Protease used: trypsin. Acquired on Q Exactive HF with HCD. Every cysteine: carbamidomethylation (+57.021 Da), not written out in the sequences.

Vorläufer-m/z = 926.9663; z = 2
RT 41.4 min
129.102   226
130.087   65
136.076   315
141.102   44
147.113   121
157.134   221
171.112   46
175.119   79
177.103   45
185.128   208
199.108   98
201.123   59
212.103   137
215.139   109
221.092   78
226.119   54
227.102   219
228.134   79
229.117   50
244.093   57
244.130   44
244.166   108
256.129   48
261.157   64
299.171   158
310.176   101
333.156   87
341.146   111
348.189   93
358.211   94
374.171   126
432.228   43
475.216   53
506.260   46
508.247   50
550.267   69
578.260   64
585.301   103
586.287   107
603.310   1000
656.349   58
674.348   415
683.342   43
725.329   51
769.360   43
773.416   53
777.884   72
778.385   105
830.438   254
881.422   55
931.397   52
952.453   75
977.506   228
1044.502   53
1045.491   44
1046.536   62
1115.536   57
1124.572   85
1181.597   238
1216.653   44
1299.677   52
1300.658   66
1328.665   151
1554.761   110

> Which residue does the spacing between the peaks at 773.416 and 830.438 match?
Observed difference: 57.022. Matching residue: glycine (G). Residue mass: 57.021.

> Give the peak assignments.
mz,ion
147.113,y1
261.157,y2
348.189,y3
506.260,y5
603.310,y6
674.348,y7
773.416,y8
830.438,y9
977.506,y10
1124.572,y11
1181.597,y12
1328.665,y13
1554.761,y15
777.884,y15^2+
185.128,b2
299.171,b3
129.102,y1-H2O
130.087,y1-NH3
244.130,y2-NH3
585.301,y6-H2O
586.287,y6-NH3
157.134,a2
171.112,VA internal
199.108,PE-CO internal
212.103,NP internal
226.119,APG internal
227.102,PE internal
228.134,IN internal
256.129,PGT internal
341.146,NPE internal
374.171,PEF internal
578.260,PEFGF internal
725.329,PEFGFF internal
778.385,y15^2+ isotope

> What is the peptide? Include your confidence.
AINPEFGFFGVAPGTSNK
Estimated confidence: 99%
Not ruled out: nothing close

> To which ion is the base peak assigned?
That peak, m/z 603.310, is y6: the last 6 residues (PGTSNK), charge 1+.

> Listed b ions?
b2 and b3.